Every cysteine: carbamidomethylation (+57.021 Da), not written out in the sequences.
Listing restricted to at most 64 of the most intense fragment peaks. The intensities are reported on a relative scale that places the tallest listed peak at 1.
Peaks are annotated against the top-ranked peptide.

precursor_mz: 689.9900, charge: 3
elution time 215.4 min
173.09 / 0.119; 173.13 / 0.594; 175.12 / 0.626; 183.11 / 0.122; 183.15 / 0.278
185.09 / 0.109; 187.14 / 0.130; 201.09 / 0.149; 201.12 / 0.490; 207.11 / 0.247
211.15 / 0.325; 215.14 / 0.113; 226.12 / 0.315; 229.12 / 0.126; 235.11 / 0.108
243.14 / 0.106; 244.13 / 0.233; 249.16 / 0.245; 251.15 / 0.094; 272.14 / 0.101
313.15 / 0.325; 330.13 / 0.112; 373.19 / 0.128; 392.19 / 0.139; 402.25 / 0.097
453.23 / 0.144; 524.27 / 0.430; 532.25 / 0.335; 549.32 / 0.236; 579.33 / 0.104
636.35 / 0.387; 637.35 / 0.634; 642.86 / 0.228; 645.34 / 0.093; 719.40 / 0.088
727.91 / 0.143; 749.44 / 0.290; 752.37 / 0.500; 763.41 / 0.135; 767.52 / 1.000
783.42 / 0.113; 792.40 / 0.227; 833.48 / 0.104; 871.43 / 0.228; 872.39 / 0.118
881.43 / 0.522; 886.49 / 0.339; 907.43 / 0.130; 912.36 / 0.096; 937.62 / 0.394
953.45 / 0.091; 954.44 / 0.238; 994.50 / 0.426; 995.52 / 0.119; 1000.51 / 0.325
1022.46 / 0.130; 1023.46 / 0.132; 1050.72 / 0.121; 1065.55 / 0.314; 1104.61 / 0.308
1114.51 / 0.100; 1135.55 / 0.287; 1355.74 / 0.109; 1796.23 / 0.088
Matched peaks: y1 at 175.12, y3 at 453.23, y4 at 524.27, y5 at 637.35, y6 at 752.37, y7 at 881.43, y8 at 994.50, y9 at 1065.55, b2 at 201.12, b2-H2O at 183.11, a2 at 173.13, int. PSQ at 313.15
Possible peptides:
- SIGEDGPSQMALEDLAMFR picked at isotope +1 - 90%
Calculated mass: 2065.9449 Da | Explained intensity: 34% | Protein: Transketolase (TKT, P29401) | Precursor neutral mass: 2066.948 Da (M+1 peak)

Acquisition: The sample material stems from Homo sapiens. Conditions of this sample: material: colon mucosa biopsy (sigmoid); clinical group: ulcerative colitis (non-inflamed tissue); method: nanoLC C18, Q Exactive Plus, positive DDA, label-free. Fragmentation technique: HCD.